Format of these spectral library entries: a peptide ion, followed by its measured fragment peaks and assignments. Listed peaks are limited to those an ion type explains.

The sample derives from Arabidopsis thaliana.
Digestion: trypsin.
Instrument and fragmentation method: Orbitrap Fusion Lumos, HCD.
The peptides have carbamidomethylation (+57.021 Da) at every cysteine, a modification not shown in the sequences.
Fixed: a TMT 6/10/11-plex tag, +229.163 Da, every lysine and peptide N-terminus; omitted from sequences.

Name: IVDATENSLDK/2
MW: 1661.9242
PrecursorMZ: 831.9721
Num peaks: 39
230.17 100 cleaved tag
315.26 30 a1
343.25 47 b1
376.28 83 y1
414.33 5 a2
442.32 24 b2
491.30 20 y2
557.35 74 b3
600.39 2 a4
604.39 9 y3
628.39 17 b4
673.41 2 y4-H2O
691.42 13 y4
701.44 4 a5
729.44 13 b5
788.44 3 y5-NH3
805.46 18 y5
822.97 13 prec-H2O^2
823.46 22 prec-NH3^2
840.47 3 b6-H2O
858.48 16 b6
916.50 3 y6-H2O
934.51 12 y6
972.52 10 b7
1031.56 2 a8
1035.55 15 y7
1041.54 3 b8-H2O
1059.55 9 b8
1088.57 3 y8-H2O
1106.59 40 y8
1154.63 2 b9-H2O
1172.64 6 b9
1204.60 3 y9-NH3
1221.62 22 y9
1270.65 3 b10-NH3
1287.66 28 b10
1302.67 2 y10-H2O
1303.67 3 y10-NH3
1320.68 29 y10
How sure: 0.99